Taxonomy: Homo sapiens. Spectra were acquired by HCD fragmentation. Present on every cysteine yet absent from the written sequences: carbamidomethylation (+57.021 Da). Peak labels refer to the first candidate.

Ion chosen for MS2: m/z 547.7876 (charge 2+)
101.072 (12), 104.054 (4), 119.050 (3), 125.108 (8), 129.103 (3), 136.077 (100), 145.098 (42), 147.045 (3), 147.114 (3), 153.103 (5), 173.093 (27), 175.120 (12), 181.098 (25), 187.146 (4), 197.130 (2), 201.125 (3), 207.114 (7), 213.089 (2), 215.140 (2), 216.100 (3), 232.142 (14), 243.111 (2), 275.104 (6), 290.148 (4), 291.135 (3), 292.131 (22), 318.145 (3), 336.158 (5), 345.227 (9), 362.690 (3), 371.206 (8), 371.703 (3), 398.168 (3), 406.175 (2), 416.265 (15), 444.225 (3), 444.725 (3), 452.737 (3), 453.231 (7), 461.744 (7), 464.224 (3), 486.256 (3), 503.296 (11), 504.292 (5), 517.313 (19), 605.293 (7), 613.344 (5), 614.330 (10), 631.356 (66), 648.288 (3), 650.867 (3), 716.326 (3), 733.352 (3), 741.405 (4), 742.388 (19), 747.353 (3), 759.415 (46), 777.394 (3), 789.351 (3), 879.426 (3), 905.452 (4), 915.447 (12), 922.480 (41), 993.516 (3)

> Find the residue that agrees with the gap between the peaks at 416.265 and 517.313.
A gap of 101.048 fits threonine (T), residue mass 101.048.

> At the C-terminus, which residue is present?
R, that is, arginine.

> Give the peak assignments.
y1 +R at 175.120, y2 +G at 232.142, y3 +L at 345.227, y4 +A at 416.265, y5 +T at 517.313, y6 +N at 631.356, y7 +Q at 759.415, y8 +Y at 922.480, y8++ at 461.744, y9 +A at 993.516, b2 +TA at 173.093, b3 +Y at 336.158, y6-H2O at 613.344, y6-NH3 at 614.330, y7-H2O at 741.405, y7-NH3 at 742.388, y7-H2O++ at 371.206, y8-NH3 at 905.452, y8-H2O++ at 452.737, y8-NH3++ at 453.231, b3-H2O at 318.145, a2 at 145.098, int NT at 216.100, int QN at 243.111, int YQ at 292.131, int YQN at 406.175, imm. Q at 101.072, imm. Y at 136.077

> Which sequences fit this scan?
{"TAYQNTALGR": 0.99}

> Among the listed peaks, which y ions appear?
y1, y2, y3, y4, y5, y6, y7, y8 and y9.

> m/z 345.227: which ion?
The ion observed at m/z 345.227 is y3. It represents the last 3 residues (LGR), charge 1+.

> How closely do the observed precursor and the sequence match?
The theoretical m/z is 547.7831, which gives an error of +8.2 ppm.